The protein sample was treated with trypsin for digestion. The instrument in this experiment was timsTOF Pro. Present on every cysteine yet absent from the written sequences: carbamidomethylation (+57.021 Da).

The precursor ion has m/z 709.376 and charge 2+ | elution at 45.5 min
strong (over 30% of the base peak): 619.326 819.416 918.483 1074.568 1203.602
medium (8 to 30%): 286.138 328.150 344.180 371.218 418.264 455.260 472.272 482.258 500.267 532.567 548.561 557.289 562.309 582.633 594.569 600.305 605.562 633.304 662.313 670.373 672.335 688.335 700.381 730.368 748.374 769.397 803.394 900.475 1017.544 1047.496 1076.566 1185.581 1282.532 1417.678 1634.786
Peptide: TLEGVVAEGGSGLTK
Assignment confidence: 99%
Alternatives: none
Modifications: none | Chemical formula: C60H104N16O23 | Explained intensity: 73% | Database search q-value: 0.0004 | Order taken from the database: T1-L2, G10-S11, G12-K15
Matched peaks:
y9 819.416
y13 1203.602
y10 918.483
y12 1074.568
y7 619.326
y8 748.374
p-H2O^2 700.381
y11 1017.544
a5 472.272
y13-H2O 1185.581
y6 562.309
b5-H2O 482.258
y10-H2O 900.475
b3 344.180
b7 670.373
b5 500.267
y4 418.264
y8-H2O 730.368
int EGV 286.138